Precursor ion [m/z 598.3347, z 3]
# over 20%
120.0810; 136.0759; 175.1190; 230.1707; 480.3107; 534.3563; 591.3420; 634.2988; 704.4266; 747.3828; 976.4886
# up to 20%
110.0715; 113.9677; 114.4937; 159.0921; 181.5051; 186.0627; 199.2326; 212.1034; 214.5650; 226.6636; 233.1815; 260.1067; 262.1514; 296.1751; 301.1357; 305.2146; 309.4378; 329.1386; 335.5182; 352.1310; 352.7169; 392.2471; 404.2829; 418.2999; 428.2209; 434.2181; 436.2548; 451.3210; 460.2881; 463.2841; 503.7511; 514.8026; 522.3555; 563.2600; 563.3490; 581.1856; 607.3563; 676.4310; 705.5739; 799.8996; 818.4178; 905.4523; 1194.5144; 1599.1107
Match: (tmtpro)-SAQILASALAEMQR, 0.99
Modifications: a TMTpro tag on the N-terminus
Molecular formula: C70[13C]7H134N20[15N]2O24S
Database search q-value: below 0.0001
From protein: Matrix metalloproteinase-15 (MMP15, P51511)
Measured neutral mass: 1791.982 Da
Order not shown by the fragments: M12-Q13
Peaks accounted for: y1 at 175.12; internal-MQ at 260.11; intact tag at 305.21; b1 at 392.25; y3 at 434.22; b2 at 463.28; y4 at 563.26; a3 at 563.35; b3 at 591.34; y5 at 634.30; a4 at 676.43; b4 at 704.43; y6 at 747.38; y7 at 818.42; y8 at 905.45; y9 at 976.49

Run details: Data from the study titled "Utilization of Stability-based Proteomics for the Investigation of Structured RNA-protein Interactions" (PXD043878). Sample origin: Homo sapiens. Recorded for this sample: strain: LNCaP; material: nuclear lysate. Enzyme: trypsin. Mass spectrometer Orbitrap Exploris 480, fragmentation HCD.